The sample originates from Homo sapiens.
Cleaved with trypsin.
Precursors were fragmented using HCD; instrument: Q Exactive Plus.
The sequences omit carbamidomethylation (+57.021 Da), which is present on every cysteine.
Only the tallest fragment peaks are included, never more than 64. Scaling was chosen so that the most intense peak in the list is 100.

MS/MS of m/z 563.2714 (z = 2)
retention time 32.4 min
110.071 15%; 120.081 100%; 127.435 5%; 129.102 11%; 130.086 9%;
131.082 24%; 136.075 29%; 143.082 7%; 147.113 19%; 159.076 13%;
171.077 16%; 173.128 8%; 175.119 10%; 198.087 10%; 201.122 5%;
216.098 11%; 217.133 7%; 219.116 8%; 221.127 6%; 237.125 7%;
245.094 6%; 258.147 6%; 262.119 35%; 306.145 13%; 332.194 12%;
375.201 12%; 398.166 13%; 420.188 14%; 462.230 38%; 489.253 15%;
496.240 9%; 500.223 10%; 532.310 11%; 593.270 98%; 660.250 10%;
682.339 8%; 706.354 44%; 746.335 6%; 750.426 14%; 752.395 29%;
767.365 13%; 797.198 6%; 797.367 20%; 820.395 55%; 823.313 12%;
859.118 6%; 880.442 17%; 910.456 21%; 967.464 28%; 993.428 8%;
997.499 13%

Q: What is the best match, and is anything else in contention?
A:
  SAFNIMSAER, probability 99%

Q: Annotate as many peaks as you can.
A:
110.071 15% ?; 120.081 100% imm F; 127.435 5% ?; 129.102 11% ?; 130.086 9% ?;
131.082 24% a2; 136.075 29% ?; 143.082 7% ?; 147.113 19% ?; 159.076 13% b2;
171.077 16% ?; 173.128 8% ?; 175.119 10% y1; 198.087 10% ?; 201.122 5% ?;
216.098 11% ?; 217.133 7% ?; 219.116 8% ?; 221.127 6% ?; 237.125 7% ?;
245.094 6% ?; 258.147 6% ?; 262.119 35% internal FN; 306.145 13% b3; 332.194 12% ?;
375.201 12% y3; 398.166 13% ?; 420.188 14% b4; 462.230 38% y4; 489.253 15% ?;
496.240 9% ?; 500.223 10% ?; 532.310 11% ?; 593.270 98% y5; 660.250 10% ?;
682.339 8% ?; 706.354 44% y6; 746.335 6% ?; 750.426 14% ?; 752.395 29% ?;
767.365 13% ?; 797.198 6% ?; 797.367 20% ?; 820.395 55% y7; 823.313 12% ?;
859.118 6% ?; 880.442 17% ?; 910.456 21% ?; 967.464 28% y8; 993.428 8% ?;
997.499 13% ?

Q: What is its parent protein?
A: Oxysterol-binding protein-related protein 3 (OSBPL3, Q9H4L5), residues 349 to 358.

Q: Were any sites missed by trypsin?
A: No site was missed.

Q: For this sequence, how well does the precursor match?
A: The expected m/z is 563.2715, making the error -0.2 ppm.